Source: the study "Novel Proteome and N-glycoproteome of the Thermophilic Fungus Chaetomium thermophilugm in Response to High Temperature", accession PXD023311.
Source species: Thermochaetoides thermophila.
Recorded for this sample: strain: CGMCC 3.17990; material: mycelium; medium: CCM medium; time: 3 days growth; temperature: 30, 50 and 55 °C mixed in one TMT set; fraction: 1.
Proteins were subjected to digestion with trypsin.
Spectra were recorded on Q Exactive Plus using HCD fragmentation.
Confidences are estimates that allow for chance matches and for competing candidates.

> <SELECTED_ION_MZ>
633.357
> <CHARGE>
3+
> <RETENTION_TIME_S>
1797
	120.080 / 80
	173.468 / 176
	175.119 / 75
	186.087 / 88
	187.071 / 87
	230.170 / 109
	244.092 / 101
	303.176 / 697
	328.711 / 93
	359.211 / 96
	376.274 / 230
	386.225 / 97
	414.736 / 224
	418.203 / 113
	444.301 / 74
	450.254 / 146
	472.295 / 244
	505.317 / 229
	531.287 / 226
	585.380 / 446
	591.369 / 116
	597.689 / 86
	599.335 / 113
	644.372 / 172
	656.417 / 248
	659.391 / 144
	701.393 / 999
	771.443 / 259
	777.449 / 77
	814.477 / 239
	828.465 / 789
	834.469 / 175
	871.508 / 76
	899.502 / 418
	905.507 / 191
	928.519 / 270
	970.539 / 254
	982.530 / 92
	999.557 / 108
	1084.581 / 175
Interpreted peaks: 175.119 (y1); 303.176 (y2); 418.203 (y3); 531.287 (y4); 644.372 (y5); 701.393 (y6); 814.477 (y7); 928.519 (y8); 999.557 (y9); 359.211 (b1); 472.295 (b2); 585.380 (b3); 656.417 (b4); 771.443 (b5); 828.465 (b6); 899.502 (b7); 970.539 (b8); 1084.581 (b9); 982.530 (y9-NH3); 444.301 (a2); 871.508 (a7); 186.087 (int. AN); 187.071 (int. AD); 244.092 (int. DQ); 230.170 (intact tag)
Proposed sequence: [+229.1629]-EILADGAANLGLLDQR
Chance of being right: 99%
Elemental formula: C79[13C]4H141N22[15N]O27
Theoretical neutral mass: 1897.0472 Da
Share of listed intensity explained: 75%
Bonds covered: 15 of 15
Source protein: Carboxylic ester hydrolase (CTHT_0020750, G0S3E7)
Precursor neutral mass: 1897.049 Da